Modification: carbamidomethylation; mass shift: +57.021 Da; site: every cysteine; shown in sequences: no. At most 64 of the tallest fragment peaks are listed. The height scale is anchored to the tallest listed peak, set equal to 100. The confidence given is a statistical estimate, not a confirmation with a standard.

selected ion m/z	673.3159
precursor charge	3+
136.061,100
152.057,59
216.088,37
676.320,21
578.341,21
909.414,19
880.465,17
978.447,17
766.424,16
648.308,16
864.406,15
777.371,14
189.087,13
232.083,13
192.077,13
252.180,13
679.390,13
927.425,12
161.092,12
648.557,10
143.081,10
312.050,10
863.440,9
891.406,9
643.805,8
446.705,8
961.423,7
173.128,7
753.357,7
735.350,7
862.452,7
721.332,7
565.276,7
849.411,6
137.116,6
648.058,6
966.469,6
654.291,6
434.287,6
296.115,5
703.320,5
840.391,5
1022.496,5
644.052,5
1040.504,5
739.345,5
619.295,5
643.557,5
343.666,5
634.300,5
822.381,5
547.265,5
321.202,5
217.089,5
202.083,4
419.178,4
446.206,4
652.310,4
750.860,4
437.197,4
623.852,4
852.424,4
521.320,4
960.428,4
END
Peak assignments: y2 252.180, y3 419.178, y5 619.295, y6 676.320, y7 777.371, y8 864.406, y9 978.447, b2 189.087, b7 654.291, b8 753.357, b9 840.391, b10 927.425, b11 1040.504, y1-18 137.116, y3-98 321.202, y4-98 434.287, y5-98 521.320, y6-98 578.341, y7-98 679.390, y8-98 766.424, y9-98 880.465, y9-18 960.428, y9-17 961.423, b8-18 735.350, b9-18 822.381, b10-18 909.414, b11-18 1022.496, a2 161.092, int(PSHGSV) 565.276
Proposed peptide: STPSHGSVSSLNSTGSLS[Phospho]PK[Label:13C(6)15N(2)], confident
Elemental formula: C73[13C]6H133N22[15N]2O35P; Intensity explained: 41%; Taxon: Homo sapiens; Order not shown by the fragments: S1-T2, P3-S7, S16-L17, P19-K20

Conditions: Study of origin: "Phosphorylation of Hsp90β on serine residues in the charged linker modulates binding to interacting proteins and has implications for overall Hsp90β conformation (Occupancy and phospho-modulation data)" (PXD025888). This sample is of Homo sapiens origin. Data acquired on Orbitrap Fusion.